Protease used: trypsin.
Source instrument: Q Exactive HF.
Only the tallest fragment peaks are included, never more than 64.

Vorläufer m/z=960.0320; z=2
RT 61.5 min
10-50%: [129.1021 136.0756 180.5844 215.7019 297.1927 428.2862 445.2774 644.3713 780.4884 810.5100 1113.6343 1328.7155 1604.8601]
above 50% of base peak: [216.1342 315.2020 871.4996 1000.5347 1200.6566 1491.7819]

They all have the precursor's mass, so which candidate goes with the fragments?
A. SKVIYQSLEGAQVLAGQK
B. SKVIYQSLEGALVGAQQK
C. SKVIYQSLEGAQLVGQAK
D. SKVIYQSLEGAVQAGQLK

(D)
Matched fragment ions of the b and y series: 10 for A, 10 for B, 10 for C and 12 for D.

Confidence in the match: very high, 99%
Matched peaks: 445.2774 [y4], 644.3713 [y6], 871.4996 [y9], 1000.5347 [y10], 1113.6343 [y11], 1200.6566 [y12], 1328.7155 [y13], 1491.7819 [y14], 1604.8601 [y15], 216.1342 [b2], 315.2020 [b3], 428.2862 [b4], 129.1021 [y1-H2O], 297.1927 [b3-H2O], 136.0756 [imm. Y]